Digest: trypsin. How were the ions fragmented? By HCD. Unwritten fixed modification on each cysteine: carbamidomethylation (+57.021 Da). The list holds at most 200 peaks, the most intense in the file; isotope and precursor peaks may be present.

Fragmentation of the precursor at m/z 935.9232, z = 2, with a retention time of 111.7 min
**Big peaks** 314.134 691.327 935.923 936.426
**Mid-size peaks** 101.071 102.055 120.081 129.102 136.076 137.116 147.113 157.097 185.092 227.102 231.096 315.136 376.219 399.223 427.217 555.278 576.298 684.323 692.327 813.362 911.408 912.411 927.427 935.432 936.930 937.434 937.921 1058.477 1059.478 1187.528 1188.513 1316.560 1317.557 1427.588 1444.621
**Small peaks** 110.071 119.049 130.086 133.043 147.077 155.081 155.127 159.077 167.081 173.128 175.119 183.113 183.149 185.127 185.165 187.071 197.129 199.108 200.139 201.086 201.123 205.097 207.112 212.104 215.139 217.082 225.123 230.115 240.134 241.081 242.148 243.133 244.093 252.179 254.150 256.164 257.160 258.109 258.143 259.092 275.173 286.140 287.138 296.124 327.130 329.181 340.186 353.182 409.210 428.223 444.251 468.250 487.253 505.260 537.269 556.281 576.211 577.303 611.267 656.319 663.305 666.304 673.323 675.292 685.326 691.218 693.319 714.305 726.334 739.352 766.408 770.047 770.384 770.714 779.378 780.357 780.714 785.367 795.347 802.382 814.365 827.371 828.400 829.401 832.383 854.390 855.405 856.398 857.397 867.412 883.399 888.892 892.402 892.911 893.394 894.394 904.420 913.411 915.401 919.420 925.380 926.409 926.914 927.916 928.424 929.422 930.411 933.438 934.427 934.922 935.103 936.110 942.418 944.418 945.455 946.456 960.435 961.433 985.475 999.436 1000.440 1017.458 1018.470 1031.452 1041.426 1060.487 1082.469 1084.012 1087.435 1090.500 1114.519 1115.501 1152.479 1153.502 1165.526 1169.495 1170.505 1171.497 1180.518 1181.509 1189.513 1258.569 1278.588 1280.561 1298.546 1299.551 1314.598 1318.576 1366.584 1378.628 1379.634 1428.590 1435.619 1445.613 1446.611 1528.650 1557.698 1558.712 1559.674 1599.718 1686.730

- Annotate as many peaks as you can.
  101.071 -> Imm-Q | 102.055 -> Imm-E | 120.081 -> Imm-F | 129.102 -> y1-H2O+ | 130.086 -> y1-NH3+ | 136.076 -> Imm-Y | 147.113 -> y1+ | 157.097 -> a2+ | 159.077 -> internal N(deam)A-CO | 167.081 -> b2-H2O+ | 185.092 -> b2+ | 187.071 -> internal N(deam)A | 199.108 -> internal PE-CO | 201.086 -> internal AE | 205.097 -> internal FG | 212.104 -> internal TQ-H2O | 215.139 -> internal EL-CO | 225.123 -> internal EL-H2O | 227.102 -> internal PE | 230.115 -> internal TQ | 231.096 -> internal ET | 241.081 -> internal EE-H2O | 242.148 -> internal LQ | 243.133 -> internal EL | 257.160 -> y2-H2O+ | 258.109 -> internal QE | 258.143 -> y2-NH3+ | 259.092 -> internal EE | 275.173 -> y2+ | 286.140 -> a3+ | 296.124 -> b3-H2O+ | 314.134 -> b3+ | 315.136 -> b3+ 13C | 340.186 -> internal PEL | 376.219 -> y3+ | 399.223 -> a4+ | 409.210 -> b4-H2O+ | 427.217 -> b4+ | 428.223 -> b4+ 13C | 487.253 -> y4-H2O+ | 505.260 -> y4+ | 537.269 -> b5-H2O+ | 555.278 -> b5+ | 556.281 -> b5+ 13C | 576.298 -> y5+ | 577.303 -> y5+ 13C | 666.304 -> b6-H2O+ | 673.323 -> y6-H2O+ | 684.323 -> b6+ | 685.326 -> b6+ 13C | 691.327 -> y6+ | 692.327 -> y6+ 13C | 714.305 -> y12-NH3++ | 726.334 -> internal PELQEE | 785.367 -> a7+ | 795.347 -> b7-H2O+ | 813.362 -> b7+ | 814.365 -> b7+ 13C | 854.390 -> y7+ | 883.399 -> y15-H2O++ | 892.402 -> y15++ | 892.911 -> y15++ 13C | 911.408 -> y8+ | 912.411 -> y8+ 13C | 913.411 -> y8+ 13C2 | 926.914 -> p-H2O++ | 935.923 -> p++ | 936.426 -> p++ 13C | 936.930 -> p++ 13C2 | 937.434 -> p++ 13C3 | 942.418 -> b8-H2O+ | 960.435 -> b8+ | 961.433 -> b8+ 13C | 999.436 -> b9-H2O+ | 1000.440 -> b9-H2O+ 13C | 1017.458 -> b9+ | 1018.470 -> b9+ 13C | 1058.477 -> y9+ | 1059.478 -> y9+ 13C | 1060.487 -> y9+ 13C2 | 1169.495 -> y10-H2O+ | 1170.505 -> y10-H2O+ 13C | 1180.518 -> b10+ | 1187.528 -> y10+ | 1298.546 -> y11-H2O+ | 1299.551 -> y11-H2O+ 13C | 1316.560 -> y11+ | 1317.557 -> y11+ 13C | 1366.584 -> b12+ | 1427.588 -> y12-NH3+ | 1428.590 -> y12-NH3+ 13C | 1444.621 -> y12+ | 1445.613 -> y12+ 13C | 1446.611 -> y12+ 13C2 | 1557.698 -> y13+ | 1558.712 -> y13+ 13C | 1686.730 -> y14+

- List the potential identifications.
  SPELQEEFGYN(deam)AETQK - secure, 99%